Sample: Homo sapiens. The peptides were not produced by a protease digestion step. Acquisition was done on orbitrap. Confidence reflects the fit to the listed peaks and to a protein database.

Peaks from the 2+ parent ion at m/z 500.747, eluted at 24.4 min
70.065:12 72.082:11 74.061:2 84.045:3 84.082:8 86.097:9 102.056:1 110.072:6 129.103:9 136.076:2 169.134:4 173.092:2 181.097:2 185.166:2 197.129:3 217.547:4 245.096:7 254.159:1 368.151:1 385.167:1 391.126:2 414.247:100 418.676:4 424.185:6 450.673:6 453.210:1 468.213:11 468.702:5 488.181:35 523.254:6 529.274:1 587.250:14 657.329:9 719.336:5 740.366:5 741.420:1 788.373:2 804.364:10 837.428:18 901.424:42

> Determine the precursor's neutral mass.
The neutral mass is 999.479 Da, from (m/z − 1.00728) × 2.

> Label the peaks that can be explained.
414.247 y4 | 529.274 y5 +D | 657.329 y6 +Q | 804.364 y7 +M(ox) | 901.424 y8 +P | 197.129 b2 +VP | 587.250 b5 +M(ox)QD | 740.366 y7-CH4SO | 523.254 b5-CH4SO | 169.134 a2 | 245.096 internal PM(ox) | 254.159 internal PR | 391.126 internal M(ox)QD | 488.181 internal PM(ox)QD | 70.065 P immonium | 72.082 V immonium | 84.045 Q-NH3 immonium

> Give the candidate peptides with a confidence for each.
VPM(ox)QDPRAA [secure]

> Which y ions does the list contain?
y4, y5, y6, y7 and y8.